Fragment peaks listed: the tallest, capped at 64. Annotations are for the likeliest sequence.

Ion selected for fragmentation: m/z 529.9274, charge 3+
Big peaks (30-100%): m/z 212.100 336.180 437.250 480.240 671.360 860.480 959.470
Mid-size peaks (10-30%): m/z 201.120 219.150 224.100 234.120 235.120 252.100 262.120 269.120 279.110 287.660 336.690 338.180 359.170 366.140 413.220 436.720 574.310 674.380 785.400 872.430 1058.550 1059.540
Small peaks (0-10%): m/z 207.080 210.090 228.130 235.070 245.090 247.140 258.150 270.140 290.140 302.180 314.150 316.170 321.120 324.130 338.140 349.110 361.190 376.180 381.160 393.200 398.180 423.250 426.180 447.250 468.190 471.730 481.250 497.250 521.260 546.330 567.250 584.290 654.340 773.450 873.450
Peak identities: 338.180 [y(2) +YR], 437.250 [y(3) +V], 574.310 [y(4) +H], 287.660 [y(4)^2+], 671.360 [y(5) +P], 336.180 [y(5)^2+], 785.400 [y(6) +N], 393.200 [y(6)^2+], 872.430 [y(7) +S], 436.720 [y(7)^2+], 959.470 [y(8) +S], 480.240 [y(8)^2+], 1058.550 [y(9) +V], 269.120 [b(3) +NGP], 654.340 [y(5)-NH3], 471.730 [y(8)-NH3^2+], 521.260 [y(9)-NH3^2+], 252.100 [b(3)-NH3], 366.140 [b(4)-NH3], 567.250 [b(11)-H2O^2+], 212.100 [PN internal], 235.120 [PH internal], 262.120 [NF internal], 359.170 [PNF internal], 497.250 [PHVY internal]
Hits: {"NGPNFVSSNPHVYR": "very high"}
Modifications: none | Chemical formula: C70H102N22O21 | Theoretical neutral mass: 1586.7590 Da | Mass error: +0.9 ppm | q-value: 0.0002 | Precursor neutral mass: 1586.760 Da | Cleavage: one end was not made by the enzyme | Order taken from the database: N1-P3, N4-F5, Y13-R14

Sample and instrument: The material is from Rattus norvegicus. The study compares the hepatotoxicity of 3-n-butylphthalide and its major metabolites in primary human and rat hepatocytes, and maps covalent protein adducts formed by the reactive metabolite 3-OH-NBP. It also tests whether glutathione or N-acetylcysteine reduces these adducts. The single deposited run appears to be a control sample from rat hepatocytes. Primary rat hepatocyte proteins digested and analysed by LC-MS/MS on a Q Exactive HF-X to identify 3-OH-NBP-modified Cys, Lys and Ser sites. The sample was digested using trypsin. Acquisition instrument: Q Exactive HF-X.